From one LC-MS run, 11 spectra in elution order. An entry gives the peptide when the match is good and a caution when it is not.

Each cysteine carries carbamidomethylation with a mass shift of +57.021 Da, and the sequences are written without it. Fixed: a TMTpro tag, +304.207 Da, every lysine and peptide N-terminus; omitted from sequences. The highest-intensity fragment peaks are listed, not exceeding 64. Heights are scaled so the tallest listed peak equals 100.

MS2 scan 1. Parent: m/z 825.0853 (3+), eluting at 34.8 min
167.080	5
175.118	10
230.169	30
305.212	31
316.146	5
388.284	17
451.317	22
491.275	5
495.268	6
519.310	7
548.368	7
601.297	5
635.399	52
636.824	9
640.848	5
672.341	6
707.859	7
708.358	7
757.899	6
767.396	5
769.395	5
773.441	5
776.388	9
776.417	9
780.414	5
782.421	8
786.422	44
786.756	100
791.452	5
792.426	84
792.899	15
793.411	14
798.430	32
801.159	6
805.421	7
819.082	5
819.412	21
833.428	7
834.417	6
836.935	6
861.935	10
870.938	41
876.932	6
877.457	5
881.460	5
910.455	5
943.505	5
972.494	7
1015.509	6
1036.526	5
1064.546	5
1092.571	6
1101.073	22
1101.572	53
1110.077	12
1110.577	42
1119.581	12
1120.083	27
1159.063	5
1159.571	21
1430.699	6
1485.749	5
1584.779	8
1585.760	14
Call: GEAAAERPGEAAVASS[+79.9663]PSK
Reliability: 90%
Competing matches: GEAAAERPGEAAVAS[+79.9663]SPSK [5%]
Too few site-determining ions to place the modification firmly.
Mods: phosphorylation on S16 | Calculated mass: 2472.2507 Da | Explained intensity: 33% | Protein: Myristoylated alanine-rich C-kinase substrate (MARCKS, P29966) | Organism: Homo sapiens
Peak labels under the best match:
- whole tag, 305.212
- y1+, 451.317
- b2+, 491.275
- b7++, 495.268
- y3+, 635.399
- b10++, 636.824
- b11++, 672.341
- b12++, 707.859
- b12++ M+1, 708.358
- y5-H3PO4+, 791.452
- p-H3PO4+++, 792.426
- p-H2O+++, 819.082
- p-NH3+++, 819.412
- b6+, 833.428
- b16-H3PO4++, 870.938
- y14-NH3++, 876.932
- b7-NH3+, 972.494

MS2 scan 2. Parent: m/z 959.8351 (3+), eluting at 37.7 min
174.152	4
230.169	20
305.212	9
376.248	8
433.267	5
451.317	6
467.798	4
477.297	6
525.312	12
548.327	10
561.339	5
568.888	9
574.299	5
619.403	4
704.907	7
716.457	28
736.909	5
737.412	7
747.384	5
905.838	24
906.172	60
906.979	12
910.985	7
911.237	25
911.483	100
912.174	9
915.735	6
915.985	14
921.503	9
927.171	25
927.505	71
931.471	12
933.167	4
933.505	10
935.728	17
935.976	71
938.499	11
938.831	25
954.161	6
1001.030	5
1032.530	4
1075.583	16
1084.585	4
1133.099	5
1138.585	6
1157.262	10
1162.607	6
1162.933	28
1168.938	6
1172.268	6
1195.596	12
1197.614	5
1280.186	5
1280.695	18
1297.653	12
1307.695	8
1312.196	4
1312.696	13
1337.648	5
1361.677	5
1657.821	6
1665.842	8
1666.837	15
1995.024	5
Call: ATAPQTQHVS[+79.9663]PM[+15.9949]RQVEPPAK
Reliability: 45%
Competing matches: ATAPQT[+79.9663]QHVSPM[+15.9949]RQVEPPAK [45%]
Too few site-determining ions to place the modification firmly.
Protein: Elongation factor 1-delta (EEF1D, P29692) | Organism: Homo sapiens
Peak labels under the best match:
- whole tag, 305.212
- b1+, 376.248
- y1+, 451.317
- b2+, 477.297
- b3+, 548.327
- y3+, 619.403
- y10-CH4SO++, 704.907
- y4+, 716.457
- y10++, 736.909
- y10++ M+1, 737.412
- p-H3PO4+++, 927.171
- p-H3PO4+++ M+1, 927.505
- p-CH4SO+++, 938.499
- p-CH4SO+++ M+1, 938.831
- p-NH3+++, 954.161
- b16-H3PO4++, 1032.530
- b10-H3PO4+, 1307.695

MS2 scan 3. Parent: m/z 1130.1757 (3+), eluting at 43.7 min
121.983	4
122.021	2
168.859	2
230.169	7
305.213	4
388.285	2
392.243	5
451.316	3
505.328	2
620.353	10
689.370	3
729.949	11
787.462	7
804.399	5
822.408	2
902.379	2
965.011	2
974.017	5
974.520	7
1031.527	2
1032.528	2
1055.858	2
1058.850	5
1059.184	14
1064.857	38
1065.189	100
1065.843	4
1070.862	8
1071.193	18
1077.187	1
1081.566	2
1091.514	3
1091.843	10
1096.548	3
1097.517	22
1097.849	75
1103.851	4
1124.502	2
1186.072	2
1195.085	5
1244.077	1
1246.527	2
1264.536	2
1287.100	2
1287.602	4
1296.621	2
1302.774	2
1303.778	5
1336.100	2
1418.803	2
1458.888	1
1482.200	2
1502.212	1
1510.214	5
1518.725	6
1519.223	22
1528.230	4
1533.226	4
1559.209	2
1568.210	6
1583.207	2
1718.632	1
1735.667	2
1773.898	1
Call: SLDS[+79.9663]DES[+79.9663]EDEEDDYQQKRK
Reliability: 99%
Competing matches: -
Mods: phosphorylation on S4 and phosphorylation on S7 | Calculated mass: 3387.5214 Da | Explained intensity: 36%
Peak labels:
- whole tag, 305.213
- b1+, 392.243
- y1+, 451.316
- b2+, 505.328
- b3+, 620.353
- b4-H3PO4+, 689.370
- y6++, 729.949
- y7++, 787.462
- b5-H3PO4+, 804.399
- b5+, 902.379
- y10-H2O++, 965.011
- y10++, 974.017
- y10++ M+1, 974.520
- y11++, 1031.527
- p-H3PO4+++, 1097.517
- p-H3PO4+++ M+1, 1097.849
- p-NH3+++, 1124.502
- y14-H3PO4++, 1195.085
- y14++, 1244.077
- y16-H3PO4++, 1336.100
- y6+, 1458.888

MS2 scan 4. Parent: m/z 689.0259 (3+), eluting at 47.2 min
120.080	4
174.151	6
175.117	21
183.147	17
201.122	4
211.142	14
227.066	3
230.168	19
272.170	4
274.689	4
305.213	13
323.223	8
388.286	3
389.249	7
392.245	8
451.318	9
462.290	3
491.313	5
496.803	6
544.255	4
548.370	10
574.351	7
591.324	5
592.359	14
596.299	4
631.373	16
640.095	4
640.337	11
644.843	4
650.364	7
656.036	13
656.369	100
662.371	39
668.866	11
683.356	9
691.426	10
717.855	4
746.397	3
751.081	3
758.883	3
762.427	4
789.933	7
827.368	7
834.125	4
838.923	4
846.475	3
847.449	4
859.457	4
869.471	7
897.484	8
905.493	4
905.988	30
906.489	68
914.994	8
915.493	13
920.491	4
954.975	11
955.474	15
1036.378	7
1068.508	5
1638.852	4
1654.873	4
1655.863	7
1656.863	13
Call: KGES[+79.9663]QTDIEITR
Reliability: 99%
Competing matches: -
Mods: phosphorylation on S4 | Calculated mass: 2064.0749 Da | Explained intensity: 31%
Peak labels:
- y1+, 175.117
- whole tag, 305.213
- y3+, 389.249
- b3++, 462.290
- b4-H3PO4++, 496.803
- y5+, 631.373
- p-H3PO4+++, 656.369
- b7-H3PO4++, 668.866
- p-NH3+++, 683.356
- b7++, 717.855
- y6+, 746.397
- b9-H3PO4++, 789.933
- b9++, 838.923
- b10-H3PO4++, 846.475
- y7+, 847.449

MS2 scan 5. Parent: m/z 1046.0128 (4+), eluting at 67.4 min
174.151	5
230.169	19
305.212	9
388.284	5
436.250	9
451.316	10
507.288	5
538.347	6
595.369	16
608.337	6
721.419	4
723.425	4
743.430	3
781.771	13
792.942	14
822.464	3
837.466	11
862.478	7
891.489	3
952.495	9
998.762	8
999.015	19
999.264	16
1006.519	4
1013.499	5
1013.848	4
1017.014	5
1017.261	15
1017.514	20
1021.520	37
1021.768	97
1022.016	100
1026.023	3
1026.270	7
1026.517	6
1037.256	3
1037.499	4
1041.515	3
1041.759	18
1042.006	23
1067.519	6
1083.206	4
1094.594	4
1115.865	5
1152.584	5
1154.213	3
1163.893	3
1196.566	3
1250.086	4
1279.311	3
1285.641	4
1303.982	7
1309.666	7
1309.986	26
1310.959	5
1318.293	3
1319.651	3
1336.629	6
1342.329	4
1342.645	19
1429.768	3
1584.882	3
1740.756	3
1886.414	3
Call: MATLTSGGEKPNKDLES[+79.9663]CSDDDNQGSK
Reliability: 50%
Competing matches: MATLTSGGEKPNKDLESCS[+79.9663]DDDNQGSK [45%]
Too few site-determining ions to place the modification firmly.
Protein: G patch domain-containing protein 4 (GPATCH4, Q5T3I0) | Organism: Homo sapiens
Peak labels under the best match:
- whole tag, 305.212
- b1+, 436.250
- y1+, 451.316
- b2+, 507.288
- y2+, 538.347
- y3+, 595.369
- b3+, 608.337
- b4+, 721.419
- y4+, 723.425
- b13+++, 743.430
- b14+++, 781.771
- b10++, 792.942
- b5+, 822.464
- y5+, 837.466
- b16+++, 862.478
- b6-H2O+, 891.489
- y6+, 952.495
- p-H3PO4++++, 1021.520
- p-H3PO4++++ M+1, 1021.768
- p-H3PO4++++ M+2, 1022.016
- p-H2O++++, 1041.515
- p-NH3++++, 1041.759
- p-NH3++++ M+1, 1042.006
- y7+, 1067.519
- b9+, 1152.584
- y23+++, 1154.213
- y17-H3PO4++, 1250.086
- b10+, 1584.882
- y13-H3PO4+, 1740.756

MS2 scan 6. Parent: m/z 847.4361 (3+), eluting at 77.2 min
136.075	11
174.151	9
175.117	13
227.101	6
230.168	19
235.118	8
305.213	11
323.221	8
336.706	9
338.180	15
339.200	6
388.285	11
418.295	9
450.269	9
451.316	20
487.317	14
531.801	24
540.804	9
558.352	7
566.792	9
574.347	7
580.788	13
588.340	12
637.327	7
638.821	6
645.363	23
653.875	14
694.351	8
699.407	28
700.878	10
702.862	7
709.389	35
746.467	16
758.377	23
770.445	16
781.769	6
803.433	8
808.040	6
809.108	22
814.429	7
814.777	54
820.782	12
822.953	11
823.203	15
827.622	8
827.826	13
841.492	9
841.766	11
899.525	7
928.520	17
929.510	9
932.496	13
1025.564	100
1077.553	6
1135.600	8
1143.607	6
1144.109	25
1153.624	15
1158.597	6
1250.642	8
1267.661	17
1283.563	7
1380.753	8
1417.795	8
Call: RAAS[+79.9663]LNYLNQPSAAPLQVSR
Reliability: 99%
Competing matches: -
Mods: phosphorylation on S4 | Calculated mass: 2539.3233 Da | Explained intensity: 57%
Peak labels:
- immonium Y, 136.075
- y1+, 175.117
- whole tag, 305.213
- b4-H3PO4++, 336.706
- internal PLQ, 339.200
- b6-H3PO4++, 450.269
- b7-H3PO4++, 531.801
- b7++, 580.788
- b8-H3PO4++, 588.340
- b8++, 637.327
- b9-H3PO4++, 645.363
- b9++, 694.351
- y6+, 699.407
- b10-H3PO4++, 709.389
- b10++, 758.377
- y7+, 770.445
- p-H3PO4+++, 814.777
- y8+, 841.492
- p-NH3+++, 841.766
- b6-H3PO4+, 899.525
- y9+, 928.520
- y10+, 1025.564
- y11-H2O+, 1135.600
- y11+, 1153.624
- y12-NH3+, 1250.642
- y12+, 1267.661
- y13+, 1380.753
- b10-H3PO4+, 1417.795

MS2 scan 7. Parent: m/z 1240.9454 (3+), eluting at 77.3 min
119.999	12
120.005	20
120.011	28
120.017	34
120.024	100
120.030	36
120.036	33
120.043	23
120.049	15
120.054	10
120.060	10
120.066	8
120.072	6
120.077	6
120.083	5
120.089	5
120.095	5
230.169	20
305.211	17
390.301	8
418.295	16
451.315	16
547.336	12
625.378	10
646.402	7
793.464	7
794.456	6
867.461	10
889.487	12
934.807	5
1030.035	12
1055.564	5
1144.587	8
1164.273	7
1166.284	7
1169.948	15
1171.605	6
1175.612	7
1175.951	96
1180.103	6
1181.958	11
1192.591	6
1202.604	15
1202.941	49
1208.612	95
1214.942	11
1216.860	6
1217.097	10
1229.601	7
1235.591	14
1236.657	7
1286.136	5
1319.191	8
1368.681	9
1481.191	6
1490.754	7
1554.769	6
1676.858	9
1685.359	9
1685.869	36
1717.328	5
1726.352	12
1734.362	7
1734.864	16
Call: IEVQDTSGGTTALRPSASTQALS[+79.9663]SSVS[+79.9663]SSK
Reliability: 20%
Competing matches: IEVQDTSGGTTALRPSASTQALSSS[+79.9663]VS[+79.9663]SSK [20%]; IEVQDTSGGTTALRPSASTQALSS[+79.9663]SVS[+79.9663]SSK [15%]
Too few site-determining ions to place the modification firmly.
Peak labels under the best match:
- whole tag, 305.211
- a1+, 390.301
- b1+, 418.295
- y1+, 451.315
- b2+, 547.336
- y3+, 625.378
- b3+, 646.402
- y5-H3PO4+, 793.464
- b14++, 867.461
- b5+, 889.487
- b21-NH3++, 1180.103

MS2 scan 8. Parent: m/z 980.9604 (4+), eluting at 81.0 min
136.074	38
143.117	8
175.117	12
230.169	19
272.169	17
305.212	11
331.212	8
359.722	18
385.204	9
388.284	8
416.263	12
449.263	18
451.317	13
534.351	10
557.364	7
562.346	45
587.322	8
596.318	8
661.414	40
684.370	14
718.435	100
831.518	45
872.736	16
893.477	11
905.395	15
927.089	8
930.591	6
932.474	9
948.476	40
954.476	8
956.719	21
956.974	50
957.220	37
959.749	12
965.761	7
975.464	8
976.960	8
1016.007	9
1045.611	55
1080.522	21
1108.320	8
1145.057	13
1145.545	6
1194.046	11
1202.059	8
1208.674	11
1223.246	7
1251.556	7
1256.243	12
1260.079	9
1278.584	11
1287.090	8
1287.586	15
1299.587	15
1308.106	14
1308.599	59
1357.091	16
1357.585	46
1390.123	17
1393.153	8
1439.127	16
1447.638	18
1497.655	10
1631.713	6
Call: GSLVGLVDYPDDEEEDEEEESS[+79.9663]PRKRPR
Reliability: 80%
Competing matches: GSLVGLVDYPDDEEEDEEEES[+79.9663]SPRKRPR [15%]
Too few site-determining ions to place the modification firmly.
Protein: Serine/threonine-protein phosphatase 4 regulatory subunit 3B (PPP4R3B, Q5MIZ7) | Organism: Homo sapiens
Peak labels under the best match:
- immonium Y, 136.074
- y1+, 175.117
- y2+, 272.169
- whole tag, 305.212
- internal GLVD, 385.204
- b2+, 449.263
- a3+, 534.351
- y6++, 557.364
- b3+, 562.346
- b4+, 661.414
- y8++, 684.370
- b5+, 718.435
- b6+, 831.518
- y12-H3PO4++, 893.477
- b7+, 930.591
- b8+, 1045.611
- y17-H3PO4++, 1202.059
- b9+, 1208.674
- y19-H3PO4++, 1308.106
- y19++, 1357.091
- y19++ M+1, 1357.585

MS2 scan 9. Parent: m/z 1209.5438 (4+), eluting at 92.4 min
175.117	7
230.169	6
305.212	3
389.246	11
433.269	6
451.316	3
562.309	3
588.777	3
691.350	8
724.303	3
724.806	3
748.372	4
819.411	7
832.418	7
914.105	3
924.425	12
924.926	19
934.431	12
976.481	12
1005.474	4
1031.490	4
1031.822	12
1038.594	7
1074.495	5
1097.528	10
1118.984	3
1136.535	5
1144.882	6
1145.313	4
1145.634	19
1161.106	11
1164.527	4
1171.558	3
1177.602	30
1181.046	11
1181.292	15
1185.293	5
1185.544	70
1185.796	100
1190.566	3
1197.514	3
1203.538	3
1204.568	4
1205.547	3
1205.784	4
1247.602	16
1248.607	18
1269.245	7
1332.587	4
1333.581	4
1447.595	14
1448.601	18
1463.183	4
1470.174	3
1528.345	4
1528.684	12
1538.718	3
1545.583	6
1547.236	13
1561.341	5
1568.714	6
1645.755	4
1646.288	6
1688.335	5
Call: QEEGADAS[+79.9663]EEDPTPAGEEDVKDAREEDGVDTIEEDLTR
Reliability: 90%
Competing matches: -
Mods: phosphorylation on S8 | Calculated mass: 4834.1599 Da | Explained intensity: 36% | Protein: Glutamate-rich protein 1 (ERICH1, Q86X53) | Organism: Homo sapiens
Peak labels:
- y1+, 175.117
- whole tag, 305.212
- y3+, 389.246
- b1+, 433.269
- b2+, 562.309
- b3+, 691.350
- b4+, 748.372
- b5+, 819.411
- y16++, 924.425
- y16++ M+1, 924.926
- b6+, 934.431
- y8+, 976.481
- b7+, 1005.474
- y25+++, 1031.490
- y25+++ M+1, 1031.822
- b8-H3PO4+, 1074.495
- y27+++, 1097.528
- y10+, 1190.566
- b9-H3PO4+, 1203.538
- y11+, 1247.602
- y11+ M+1, 1248.607
- b10-H3PO4+, 1332.587
- b10-H3PO4+ M+1, 1333.581
- b11-H3PO4+, 1447.595
- b11-H3PO4+ M+1, 1448.601
- b11+, 1545.583

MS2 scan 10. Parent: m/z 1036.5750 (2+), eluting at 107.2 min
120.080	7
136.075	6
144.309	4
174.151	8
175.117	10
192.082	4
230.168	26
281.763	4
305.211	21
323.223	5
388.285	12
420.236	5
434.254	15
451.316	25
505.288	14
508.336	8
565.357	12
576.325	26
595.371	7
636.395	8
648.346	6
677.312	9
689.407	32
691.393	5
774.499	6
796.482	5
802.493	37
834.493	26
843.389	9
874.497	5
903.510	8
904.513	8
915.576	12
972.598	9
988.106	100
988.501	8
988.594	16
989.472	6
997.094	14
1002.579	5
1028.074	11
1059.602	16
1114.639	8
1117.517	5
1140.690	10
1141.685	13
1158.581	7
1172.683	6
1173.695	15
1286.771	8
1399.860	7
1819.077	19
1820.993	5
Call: EAALILGVS[+79.9663]PTANK
Reliability: 99%
Competing matches: -
Mods: phosphorylation on S9 | Calculated mass: 2071.1576 Da | Explained intensity: 47%
Peak labels:
- whole tag, 305.211
- b1+, 434.254
- y1+, 451.316
- b2+, 505.288
- y2+, 565.357
- b3+, 576.325
- y3+, 636.395
- b4+, 689.407
- a5+, 774.499
- b5+, 802.493
- y5+, 834.493
- y6-H3PO4+, 903.510
- y6-H3PO4+ M+1, 904.513
- b6+, 915.576
- b7+, 972.598
- y7-H3PO4+, 1002.579
- p-NH3++, 1028.074
- y8-H3PO4+, 1059.602
- b9-H3PO4+, 1140.690
- b9-H3PO4+ M+1, 1141.685
- y9-H3PO4+, 1172.683

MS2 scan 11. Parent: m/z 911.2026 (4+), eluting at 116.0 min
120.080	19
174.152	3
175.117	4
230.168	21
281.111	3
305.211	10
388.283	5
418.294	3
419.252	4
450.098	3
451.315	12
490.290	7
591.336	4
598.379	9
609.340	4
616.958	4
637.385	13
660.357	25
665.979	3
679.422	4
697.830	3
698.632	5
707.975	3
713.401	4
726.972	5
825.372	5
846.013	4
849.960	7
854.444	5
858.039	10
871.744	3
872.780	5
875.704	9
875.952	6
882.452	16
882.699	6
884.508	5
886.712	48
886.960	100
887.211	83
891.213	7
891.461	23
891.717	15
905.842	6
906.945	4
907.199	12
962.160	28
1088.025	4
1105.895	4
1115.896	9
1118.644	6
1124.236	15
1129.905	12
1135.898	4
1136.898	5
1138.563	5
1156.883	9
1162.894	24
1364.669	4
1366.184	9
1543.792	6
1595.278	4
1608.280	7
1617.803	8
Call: NATS[+79.9663]PQVQRPSFMDYFDKQDFK
Reliability: 90%
Competing matches: -
Mods: phosphorylation on S4 | Calculated mass: 3640.8207 Da | Explained intensity: 55%
Peak labels:
- immonium F, 120.080
- whole tag, 305.211
- b1+, 419.252
- y1+, 451.315
- b2+, 490.290
- b3+, 591.336
- y2+, 598.379
- internal PQVQR, 609.340
- y5++, 637.385
- b4-H3PO4+, 660.357
- y3+, 713.401
- y8++, 849.960
- p-H3PO4++++, 886.712
- p-H3PO4++++ M+1, 886.960
- p-H3PO4++++ M+2, 887.211
- p-NH3++++, 906.945
- p-NH3++++ M+1, 907.199
- y18+++, 962.160
- y13++, 1138.563

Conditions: Species in the dataset: Homo sapiens and Bos taurus. Conditions of this sample: strain: Expi293; material: cell line tryptic peptides; treatment: pooled quench conditions; extract: phosphopeptide enriched (Zr IMAC); pooled channels: Tris, hydroxylamine, methylamine quench. The peptides come from proteins digested with trypsin. The mass spectrometer used was Orbitrap Ascend, with HCD as the fragmentation method.